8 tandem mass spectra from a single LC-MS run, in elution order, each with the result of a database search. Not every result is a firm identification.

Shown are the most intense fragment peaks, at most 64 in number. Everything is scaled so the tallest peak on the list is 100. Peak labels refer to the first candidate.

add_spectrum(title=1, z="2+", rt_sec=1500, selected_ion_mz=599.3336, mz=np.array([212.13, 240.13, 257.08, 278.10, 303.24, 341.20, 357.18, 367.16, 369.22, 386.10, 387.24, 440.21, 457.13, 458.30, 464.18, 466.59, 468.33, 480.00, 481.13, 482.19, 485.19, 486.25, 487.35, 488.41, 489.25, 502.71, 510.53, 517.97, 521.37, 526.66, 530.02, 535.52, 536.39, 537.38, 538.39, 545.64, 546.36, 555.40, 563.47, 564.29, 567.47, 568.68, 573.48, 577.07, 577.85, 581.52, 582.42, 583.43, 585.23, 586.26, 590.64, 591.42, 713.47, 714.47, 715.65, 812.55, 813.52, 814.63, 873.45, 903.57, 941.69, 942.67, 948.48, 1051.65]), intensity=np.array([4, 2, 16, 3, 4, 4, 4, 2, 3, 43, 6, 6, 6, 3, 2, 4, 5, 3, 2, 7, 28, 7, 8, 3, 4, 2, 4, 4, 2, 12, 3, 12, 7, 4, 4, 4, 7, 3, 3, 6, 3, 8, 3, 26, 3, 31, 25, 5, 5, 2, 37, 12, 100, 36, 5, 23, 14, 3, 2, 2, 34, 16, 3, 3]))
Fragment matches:
- y2, 303.24
- y4, 487.35
- y6, 713.47
- y7, 812.55
- y8, 941.69
- y9++, 535.52
- b2, 257.08
- b3, 386.10
- b4, 485.19
- b2-NH3, 240.13
- b3-NH3, 369.22
- b4-NH3, 468.33
- b5-H2O, 564.29
- y9-H2O++ or b9++, 526.66
- precursor-H2O++, 590.64
- b3 iso1, 387.24
- b4 iso1, 486.25
- y4 iso1, 488.41
- y6 iso1, 714.47
- y7 iso1, 813.52
- y8 iso1, 942.67
Rank 1: (cam)-AQEVPEAIRK
Reliability: moderate
Not ruled out: n/a

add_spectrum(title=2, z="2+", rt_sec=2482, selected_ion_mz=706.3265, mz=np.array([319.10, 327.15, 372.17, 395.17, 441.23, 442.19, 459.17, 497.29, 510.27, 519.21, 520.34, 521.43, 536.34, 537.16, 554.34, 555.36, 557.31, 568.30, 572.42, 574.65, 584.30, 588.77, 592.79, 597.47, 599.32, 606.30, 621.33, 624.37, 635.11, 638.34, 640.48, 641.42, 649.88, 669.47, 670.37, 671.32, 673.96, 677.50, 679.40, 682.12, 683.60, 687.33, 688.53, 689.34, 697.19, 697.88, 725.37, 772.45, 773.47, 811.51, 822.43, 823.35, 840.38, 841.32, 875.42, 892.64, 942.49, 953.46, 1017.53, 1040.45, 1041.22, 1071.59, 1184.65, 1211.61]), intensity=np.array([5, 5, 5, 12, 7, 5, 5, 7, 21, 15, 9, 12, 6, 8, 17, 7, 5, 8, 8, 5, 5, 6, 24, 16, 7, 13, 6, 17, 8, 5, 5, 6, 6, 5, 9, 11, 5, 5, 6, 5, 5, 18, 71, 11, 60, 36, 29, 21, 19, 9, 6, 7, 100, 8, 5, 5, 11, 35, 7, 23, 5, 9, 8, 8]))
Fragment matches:
- y3, 395.17
- y4, 510.27
- y5, 624.37
- y6, 725.37
- y7, 840.38
- y8, 953.46
- y9, 1040.45
- y11, 1211.61
- y12++, 649.88
- b4, 372.17
- b5, 459.17
- b6, 572.42
- b7, 687.33
- b10, 1017.53
- y7-H2O, 822.43
- y7-NH3, 823.35
- y11-H2O++, 597.47
- b5-H2O, 441.23
- b6-H2O, 554.34
- b7-H2O, 669.47
- b7-NH3, 670.37
- y5-H2O or y11++, 606.30
- precursor-H2O++, 697.19
- y7 iso1, 841.32
Rank 1: LSGNSIDTNN(deam)GYR
Reliability: very high
Not ruled out: n/a

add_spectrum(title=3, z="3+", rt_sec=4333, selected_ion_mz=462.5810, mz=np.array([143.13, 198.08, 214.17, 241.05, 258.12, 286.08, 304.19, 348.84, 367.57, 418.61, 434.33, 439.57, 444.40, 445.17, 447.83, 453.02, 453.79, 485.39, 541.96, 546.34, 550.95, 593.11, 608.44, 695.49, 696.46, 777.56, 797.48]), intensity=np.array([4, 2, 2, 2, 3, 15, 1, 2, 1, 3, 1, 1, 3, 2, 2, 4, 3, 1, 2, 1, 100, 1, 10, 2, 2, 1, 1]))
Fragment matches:
- y9++, 550.95
- y10++, 608.44
- b2, 286.08
- a1, 143.13
- a2, 258.12
Rank 1: (cam)-IDPSKLELEER
Reliability: low
Not ruled out: n/a

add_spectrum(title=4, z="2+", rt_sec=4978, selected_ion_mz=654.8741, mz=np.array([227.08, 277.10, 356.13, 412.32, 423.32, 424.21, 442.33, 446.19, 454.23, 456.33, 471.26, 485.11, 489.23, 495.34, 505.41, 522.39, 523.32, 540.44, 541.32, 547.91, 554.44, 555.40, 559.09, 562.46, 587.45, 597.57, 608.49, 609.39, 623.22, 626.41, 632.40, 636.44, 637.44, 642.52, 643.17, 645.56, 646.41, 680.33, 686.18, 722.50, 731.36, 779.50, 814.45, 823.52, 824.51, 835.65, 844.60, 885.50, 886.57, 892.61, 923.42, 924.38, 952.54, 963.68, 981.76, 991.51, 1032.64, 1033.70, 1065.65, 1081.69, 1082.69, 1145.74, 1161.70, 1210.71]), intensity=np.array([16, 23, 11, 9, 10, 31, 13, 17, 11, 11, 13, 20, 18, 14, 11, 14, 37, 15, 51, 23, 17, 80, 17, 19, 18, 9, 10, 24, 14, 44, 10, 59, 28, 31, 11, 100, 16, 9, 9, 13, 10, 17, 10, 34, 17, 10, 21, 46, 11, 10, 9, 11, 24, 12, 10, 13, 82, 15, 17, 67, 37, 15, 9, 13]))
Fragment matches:
- y6, 587.45
- y8, 814.45
- y9, 885.50
- y10, 1032.64
- y11, 1145.74
- b2, 277.10
- b3, 424.21
- b4, 495.34
- b5, 623.22
- b6, 722.50
- b7, 779.50
- b8, 892.61
- b9, 963.68
- precursor-H2O++, 645.56
- y9 iso1, 886.57
- y10 iso1, 1033.70
Rank 1: (+26)-HLFAQVGLAQAK
Reliability: moderate
Not ruled out: n/a

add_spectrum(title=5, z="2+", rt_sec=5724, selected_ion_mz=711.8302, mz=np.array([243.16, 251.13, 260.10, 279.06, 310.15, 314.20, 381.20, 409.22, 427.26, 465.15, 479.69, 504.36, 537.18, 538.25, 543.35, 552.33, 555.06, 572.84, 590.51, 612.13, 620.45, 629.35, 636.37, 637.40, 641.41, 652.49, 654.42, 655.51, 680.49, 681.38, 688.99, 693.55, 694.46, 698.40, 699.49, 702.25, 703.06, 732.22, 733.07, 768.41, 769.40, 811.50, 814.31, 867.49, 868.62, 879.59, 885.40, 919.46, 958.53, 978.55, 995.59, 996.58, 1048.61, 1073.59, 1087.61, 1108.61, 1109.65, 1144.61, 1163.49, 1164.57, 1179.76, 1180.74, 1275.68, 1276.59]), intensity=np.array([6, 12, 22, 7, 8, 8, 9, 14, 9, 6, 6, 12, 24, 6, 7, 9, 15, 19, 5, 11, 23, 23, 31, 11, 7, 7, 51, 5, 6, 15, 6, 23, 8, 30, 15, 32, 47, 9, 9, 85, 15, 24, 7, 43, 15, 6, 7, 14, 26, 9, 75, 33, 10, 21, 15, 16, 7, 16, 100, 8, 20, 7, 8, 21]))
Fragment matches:
- y2, 260.10
- y4, 504.36
- y5, 698.40
- y6, 811.50
- y7, 958.53
- y7++, 479.69
- y8, 1073.59
- y9, 1144.61
- y9++, 572.84
- y10++, 654.42
- b2, 279.06
- b4, 465.15
- b5, 612.13
- b7, 919.46
- b8, 1048.61
- b9, 1163.49
- b10, 1276.59
- y2-NH3, 243.16
- y5-H2O, 680.49
- y5-NH3, 681.38
- a2, 251.13
- precursor-H2O++, 703.06
- y5 iso1, 699.49
- b9 iso1, 1164.57
Rank 1: DYADFLH(cam)EDLK
Reliability: moderate
Not ruled out: n/a

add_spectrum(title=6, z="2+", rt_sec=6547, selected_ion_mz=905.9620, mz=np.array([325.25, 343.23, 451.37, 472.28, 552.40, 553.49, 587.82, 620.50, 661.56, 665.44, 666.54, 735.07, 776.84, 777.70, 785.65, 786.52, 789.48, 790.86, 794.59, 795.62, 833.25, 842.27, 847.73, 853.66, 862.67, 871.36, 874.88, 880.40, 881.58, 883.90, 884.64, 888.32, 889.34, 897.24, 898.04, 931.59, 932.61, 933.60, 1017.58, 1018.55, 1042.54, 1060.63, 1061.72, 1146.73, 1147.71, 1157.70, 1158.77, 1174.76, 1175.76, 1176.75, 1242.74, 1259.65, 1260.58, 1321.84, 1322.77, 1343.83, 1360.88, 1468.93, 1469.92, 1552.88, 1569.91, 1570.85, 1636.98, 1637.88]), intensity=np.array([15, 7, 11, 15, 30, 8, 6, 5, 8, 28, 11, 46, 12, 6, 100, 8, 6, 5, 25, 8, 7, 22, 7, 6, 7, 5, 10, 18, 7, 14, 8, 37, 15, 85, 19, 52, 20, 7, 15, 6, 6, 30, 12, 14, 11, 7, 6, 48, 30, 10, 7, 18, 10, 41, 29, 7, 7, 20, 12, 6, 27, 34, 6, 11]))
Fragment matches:
- y3, 451.37
- y4, 552.40
- y5, 665.44
- y6, 794.59
- y7, 931.59
- y8, 1060.63
- y9, 1174.76
- y9++, 587.82
- y10, 1321.84
- y10++, 661.56
- y11, 1468.93
- y11++, 735.07
- y12, 1569.91
- y12++, 785.65
- y13++, 842.27
- b3, 343.23
- b7, 880.40
- b8, 1017.58
- b9, 1146.73
- b10, 1259.65
- b11, 1360.88
- b13, 1636.98
- y8-H2O, 1042.54
- y9-NH3, 1157.70
- y12-NH3, 1552.88
- y13-H2O++, 833.25
- b3-H2O, 325.25
- b4-H2O, 472.28
- b5-NH3, 620.50
- b7-H2O, 862.67
- b10-NH3, 1242.74
- b11-NH3, 1343.83
- precursor-H2O++, 897.24
- y4 iso1, 553.49
- y5 iso1, 666.54
- y6 iso1, 795.62
- b7 iso1, 881.58
- y7 iso1, 932.61
- b8 iso1, 1018.55
- y8 iso1, 1061.72
- b9 iso1, 1147.71
- y9-NH3 iso1, 1158.77
- y9 iso1, 1175.76
- b10 iso1, 1260.58
- y10 iso1, 1322.77
- y11 iso1, 1469.92
Rank 1: (cam)-ALTFFNEHELTYLR
Reliability: high
Not ruled out: n/a

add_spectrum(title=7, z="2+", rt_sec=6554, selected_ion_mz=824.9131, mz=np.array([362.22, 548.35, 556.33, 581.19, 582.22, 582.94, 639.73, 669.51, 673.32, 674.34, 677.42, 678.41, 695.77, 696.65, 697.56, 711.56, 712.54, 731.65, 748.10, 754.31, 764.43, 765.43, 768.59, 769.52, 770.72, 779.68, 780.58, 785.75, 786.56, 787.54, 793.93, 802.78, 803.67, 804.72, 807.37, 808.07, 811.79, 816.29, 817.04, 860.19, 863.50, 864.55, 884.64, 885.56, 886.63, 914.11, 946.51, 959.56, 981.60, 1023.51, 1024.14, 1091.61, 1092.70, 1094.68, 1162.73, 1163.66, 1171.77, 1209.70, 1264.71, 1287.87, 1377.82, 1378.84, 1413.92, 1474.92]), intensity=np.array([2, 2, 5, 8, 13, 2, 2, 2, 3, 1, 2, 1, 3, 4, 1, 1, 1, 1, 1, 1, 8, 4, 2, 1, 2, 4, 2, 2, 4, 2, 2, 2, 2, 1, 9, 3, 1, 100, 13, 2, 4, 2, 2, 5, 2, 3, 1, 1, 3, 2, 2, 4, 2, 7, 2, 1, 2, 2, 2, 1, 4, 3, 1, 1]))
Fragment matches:
- y4, 548.35
- y5, 677.42
- y6, 764.43
- y7, 863.50
- y9, 1091.61
- y10, 1162.73
- y10++, 582.22
- y12, 1377.82
- b6, 673.32
- b7, 786.56
- b8, 885.56
- b7-H2O, 768.59
- precursor-H2O++, 816.29
- b6 iso1, 674.34
- y6 iso1, 765.43
- b7 iso1, 787.54
- y7 iso1, 864.55
- b8 iso1, 886.63
- y9 iso1, 1092.70
- y10 iso1, 1163.66
- y12 iso1, 1378.84
Rank 1: (cam)-TLNTADIVSEWSQK
Reliability: moderate
Not ruled out: n/a

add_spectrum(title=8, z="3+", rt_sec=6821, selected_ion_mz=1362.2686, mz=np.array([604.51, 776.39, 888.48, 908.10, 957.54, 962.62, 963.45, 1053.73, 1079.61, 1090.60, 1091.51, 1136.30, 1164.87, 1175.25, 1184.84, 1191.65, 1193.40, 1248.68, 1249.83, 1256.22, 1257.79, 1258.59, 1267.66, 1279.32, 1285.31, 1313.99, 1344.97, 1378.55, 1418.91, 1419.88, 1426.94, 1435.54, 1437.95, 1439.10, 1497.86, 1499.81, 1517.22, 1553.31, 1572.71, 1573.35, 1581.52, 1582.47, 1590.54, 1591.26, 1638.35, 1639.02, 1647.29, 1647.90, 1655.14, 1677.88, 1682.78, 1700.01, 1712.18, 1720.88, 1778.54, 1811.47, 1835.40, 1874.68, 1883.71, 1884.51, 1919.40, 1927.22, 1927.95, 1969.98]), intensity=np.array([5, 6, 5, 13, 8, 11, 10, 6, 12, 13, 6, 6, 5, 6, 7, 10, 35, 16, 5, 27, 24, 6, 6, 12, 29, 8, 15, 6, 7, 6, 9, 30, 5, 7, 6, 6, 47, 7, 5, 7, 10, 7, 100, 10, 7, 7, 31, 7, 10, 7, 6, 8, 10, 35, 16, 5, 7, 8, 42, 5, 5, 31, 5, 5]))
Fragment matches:
- y5, 604.51
- y7, 776.39
- y9, 962.62
- y11, 1090.60
- y12, 1191.65
- y22++, 1079.61
- y25++, 1193.40
- y29++, 1435.54
- y30++, 1517.22
- y32++, 1647.29
- y33++, 1720.88
- y34++, 1778.54
- y35++, 1835.40
- y36++, 1883.71
- y37++, 1927.22
- y37+++, 1285.31
- b14, 1700.01
- b17, 1927.95
- b32++, 1655.14
- b38++, 1969.98
- y29-H2O++, 1426.94
- y32-H2O++, 1638.35
- y33-H2O++, 1712.18
- b14-NH3, 1682.78
- b30-H2O++, 1553.31
- y31++ or b31++, 1590.54
- y11 iso1, 1091.51
Rank 1: C(cam)ASPNDFIFYNQLEGGNGSVVHSGDN(deam)LTGAGEGDDENVK
Reliability: low
Not ruled out: C(cam)ASPNDFIFYNQLEGGN(deam)GSVVHSGDNLTGAGEGDDENVK - very low
These differ only in where the modification sits.

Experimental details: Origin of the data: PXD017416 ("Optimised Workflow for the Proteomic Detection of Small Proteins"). Source species: Bacillus subtilis subsp. subtilis str. 168. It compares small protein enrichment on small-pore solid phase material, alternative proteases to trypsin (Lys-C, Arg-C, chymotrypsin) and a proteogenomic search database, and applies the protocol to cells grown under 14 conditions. Sample conditions: strain: 168 trp+; material: cells; extract: trypsin digest; method: LTQ Orbitrap Elite, CID. Enzyme: trypsin. Fragmentation by CID. Fragment masses are of low resolution, good to about 0.5 m/z.